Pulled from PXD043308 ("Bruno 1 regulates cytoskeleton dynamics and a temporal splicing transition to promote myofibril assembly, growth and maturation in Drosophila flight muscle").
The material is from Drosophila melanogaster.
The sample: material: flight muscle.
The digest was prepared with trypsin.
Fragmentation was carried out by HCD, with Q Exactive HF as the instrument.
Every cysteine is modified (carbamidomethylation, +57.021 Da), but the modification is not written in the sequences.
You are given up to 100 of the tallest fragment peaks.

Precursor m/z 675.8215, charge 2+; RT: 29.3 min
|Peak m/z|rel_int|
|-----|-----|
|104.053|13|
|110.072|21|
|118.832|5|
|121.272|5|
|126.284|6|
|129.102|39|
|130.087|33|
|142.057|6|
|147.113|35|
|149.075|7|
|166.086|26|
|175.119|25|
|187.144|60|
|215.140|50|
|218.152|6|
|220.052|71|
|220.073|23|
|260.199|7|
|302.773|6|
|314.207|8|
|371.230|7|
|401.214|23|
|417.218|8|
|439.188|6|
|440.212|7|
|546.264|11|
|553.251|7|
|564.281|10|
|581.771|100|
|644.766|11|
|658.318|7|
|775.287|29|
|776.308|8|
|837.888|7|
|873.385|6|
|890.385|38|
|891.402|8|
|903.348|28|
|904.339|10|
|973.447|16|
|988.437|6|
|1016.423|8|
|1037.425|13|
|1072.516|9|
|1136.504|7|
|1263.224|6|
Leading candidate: TLVM(+15.99)NTEENQR (0.99)
Modifications: oxidation on M4; Monoisotopic mass: 1349.6245 Da; Matched intensity: 29%; Bonds covered: 6 of 10; Residues the ladder does not order: T1-L2, N5-E7, N9-Q10
Fragment annotation: 104.053 (immonium M), 175.119 (y1), 187.144 (a2), 215.140 (b2), 314.207 (b3), 417.218 (y3), 546.264 (y4), 658.318 (b6-H2O), 873.385 (y7-NH3), 890.385 (y7), 1037.425 (y8), 1136.504 (y9)